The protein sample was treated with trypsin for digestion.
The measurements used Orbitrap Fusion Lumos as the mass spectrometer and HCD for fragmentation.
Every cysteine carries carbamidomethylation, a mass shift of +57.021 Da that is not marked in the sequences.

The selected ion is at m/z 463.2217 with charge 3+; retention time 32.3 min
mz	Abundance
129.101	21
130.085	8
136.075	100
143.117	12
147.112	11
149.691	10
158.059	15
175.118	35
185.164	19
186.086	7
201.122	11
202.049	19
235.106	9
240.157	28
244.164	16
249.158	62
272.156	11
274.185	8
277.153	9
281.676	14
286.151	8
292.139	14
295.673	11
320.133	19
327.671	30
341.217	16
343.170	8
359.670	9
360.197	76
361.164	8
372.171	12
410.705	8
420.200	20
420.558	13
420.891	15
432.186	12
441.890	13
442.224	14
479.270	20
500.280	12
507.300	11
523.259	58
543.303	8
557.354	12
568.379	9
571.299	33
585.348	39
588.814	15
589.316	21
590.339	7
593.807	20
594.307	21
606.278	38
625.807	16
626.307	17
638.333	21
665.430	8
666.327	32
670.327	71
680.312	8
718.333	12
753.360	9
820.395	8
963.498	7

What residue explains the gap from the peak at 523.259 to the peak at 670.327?
The separation is 147.068, consistent with phenylalanine (F) at residue mass 147.068.

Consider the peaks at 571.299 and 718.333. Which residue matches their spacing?
Difference 147.034, in line with methionine (M) with oxidation (residue mass 147.035).

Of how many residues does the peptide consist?
11 residues.

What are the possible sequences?
#1 M[+15.9949]GRPLM[+15.9949]FYGQR, probability 99%

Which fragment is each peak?
136.075 imm(Y) | 175.118 y1 | 286.151 b5 2+ | 343.170 y3-NH3 | 359.670 b6 2+ | 360.197 y3 | 361.164 b3 | 441.890 precursor-CH4SO 3+ | 442.224 precursor-CH4SO 3+ isotope | 507.300 b5-CH4SO | 523.259 y4 | 543.303 a5 | 571.299 b5 | 670.327 y5 | 718.333 b6 | 753.360 y6-CH4SO | 963.498 y8-CH4SO

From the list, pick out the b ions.
b3, b5 and b6.

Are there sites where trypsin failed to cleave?
There are none.

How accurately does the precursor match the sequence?
The theoretical m/z is 463.2252, which gives an error of -7.5 ppm.

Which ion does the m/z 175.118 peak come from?
m/z 175.118 is labelled y1, which refers to the last residue (R), charge 1+.